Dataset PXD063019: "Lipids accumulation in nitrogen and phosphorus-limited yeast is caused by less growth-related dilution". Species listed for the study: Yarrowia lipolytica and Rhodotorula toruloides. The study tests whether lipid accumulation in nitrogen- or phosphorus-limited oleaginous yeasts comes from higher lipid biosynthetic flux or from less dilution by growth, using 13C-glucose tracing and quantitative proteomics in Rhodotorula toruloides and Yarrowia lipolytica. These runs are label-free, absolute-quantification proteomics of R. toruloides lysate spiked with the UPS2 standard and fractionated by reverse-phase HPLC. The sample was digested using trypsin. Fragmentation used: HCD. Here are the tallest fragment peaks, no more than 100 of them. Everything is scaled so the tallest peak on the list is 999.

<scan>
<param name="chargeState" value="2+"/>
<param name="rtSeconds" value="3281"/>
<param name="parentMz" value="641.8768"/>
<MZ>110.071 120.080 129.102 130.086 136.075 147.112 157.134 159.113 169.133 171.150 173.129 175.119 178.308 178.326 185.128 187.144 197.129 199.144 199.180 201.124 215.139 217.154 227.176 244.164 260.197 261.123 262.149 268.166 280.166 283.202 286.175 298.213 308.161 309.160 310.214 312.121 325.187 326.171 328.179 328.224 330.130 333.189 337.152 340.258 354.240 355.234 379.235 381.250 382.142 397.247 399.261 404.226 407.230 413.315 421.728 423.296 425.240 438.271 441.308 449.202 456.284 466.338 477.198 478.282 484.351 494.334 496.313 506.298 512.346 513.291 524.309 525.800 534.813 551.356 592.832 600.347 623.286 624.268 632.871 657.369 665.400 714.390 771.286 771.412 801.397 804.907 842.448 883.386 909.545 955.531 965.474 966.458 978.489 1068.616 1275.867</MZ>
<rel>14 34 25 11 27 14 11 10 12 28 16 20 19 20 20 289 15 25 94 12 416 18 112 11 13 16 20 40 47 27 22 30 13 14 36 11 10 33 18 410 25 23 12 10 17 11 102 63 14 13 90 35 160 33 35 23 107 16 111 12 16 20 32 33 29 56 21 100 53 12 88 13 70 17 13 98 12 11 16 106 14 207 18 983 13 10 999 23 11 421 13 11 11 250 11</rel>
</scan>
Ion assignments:
m/z 175.12: y1
m/z 262.15: y2
m/z 333.19: y3
m/z 404.23: y4
m/z 600.35: y6
m/z 657.37: y7
m/z 714.39: y8
m/z 771.41: y9
m/z 842.45: y10
m/z 421.73: y10^2
m/z 955.53: y11
m/z 1068.62: y12
m/z 534.81: y12^2
m/z 215.14: b2
m/z 328.22: b3
m/z 441.31: b4
m/z 512.35: b5
m/z 197.13: b2-H2O
m/z 310.21: b3-H2O
m/z 423.30: b4-H2O
m/z 494.33: b5-H2O
m/z 551.36: b6-H2O
m/z 665.40: b8-H2O
m/z 187.14: a2
m/z 413.32: a4
m/z 484.35: a5
m/z 632.87: precursor-H2O^2
m/z 157.13: internal LA-CO
m/z 185.13: internal LA
m/z 199.18: internal IL-CO
m/z 227.18: internal IL
m/z 268.17: internal PVA
m/z 298.21: internal LLA
m/z 325.19: internal GPVA
m/z 340.26: internal ILL
m/z 355.23: internal LLAG
Best hit: TILLAGGGPVAASR
Confidence: firm, 99%
Mods: none | Theoretical neutral mass: 1281.7405 Da | Error: -1.1 ppm | Intensity explained: 76% | Backbone bonds with an ion: 11 of 13 | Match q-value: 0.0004 | Measured neutral mass: 1281.739 Da